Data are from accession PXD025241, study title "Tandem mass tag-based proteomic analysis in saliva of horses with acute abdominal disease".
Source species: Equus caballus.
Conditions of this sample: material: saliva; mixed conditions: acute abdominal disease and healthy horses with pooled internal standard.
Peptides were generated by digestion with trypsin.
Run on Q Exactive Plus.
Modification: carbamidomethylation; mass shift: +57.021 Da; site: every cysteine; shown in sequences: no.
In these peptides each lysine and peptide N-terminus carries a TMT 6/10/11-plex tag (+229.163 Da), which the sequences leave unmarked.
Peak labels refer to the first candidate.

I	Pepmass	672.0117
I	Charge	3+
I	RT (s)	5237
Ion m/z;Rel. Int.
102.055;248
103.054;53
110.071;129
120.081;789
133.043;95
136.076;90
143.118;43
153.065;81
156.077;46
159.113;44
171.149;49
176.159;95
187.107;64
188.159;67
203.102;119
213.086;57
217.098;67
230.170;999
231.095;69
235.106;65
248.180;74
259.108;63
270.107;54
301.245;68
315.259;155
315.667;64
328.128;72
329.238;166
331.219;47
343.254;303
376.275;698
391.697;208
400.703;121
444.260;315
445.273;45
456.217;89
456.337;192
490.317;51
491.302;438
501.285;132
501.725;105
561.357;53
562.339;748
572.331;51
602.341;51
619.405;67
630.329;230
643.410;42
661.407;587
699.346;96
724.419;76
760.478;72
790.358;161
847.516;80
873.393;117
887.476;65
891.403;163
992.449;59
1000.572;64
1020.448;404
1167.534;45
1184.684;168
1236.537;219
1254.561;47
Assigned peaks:
376.275 y1
491.302 y2
562.339 y3
661.407 y4
760.478 y5
329.238 b1
444.260 b2
501.285 b3
630.329 b4
790.358 b5
891.403 b6
1020.448 b7
873.393 b6-H2O
1236.537 b9-H2O
301.245 a1
992.449 a7
159.113 internal SV-CO
187.107 internal SV
203.102 internal TE-CO
213.086 internal TE-H2O
217.098 internal FS-H2O
231.095 internal TE
235.106 internal FS
102.055 immonium E
120.081 immonium F
133.043 immonium C(cam)
230.170 cleaved tag
Matches:
* VN(deam)GECTEFSVVADK, 0.99
Mods: deamidation on N2
Mass error: +0.1 ppm
Matched intensity: 69%
Cleavages seen: 12 of 13
Order not shown by the fragments: F8-S9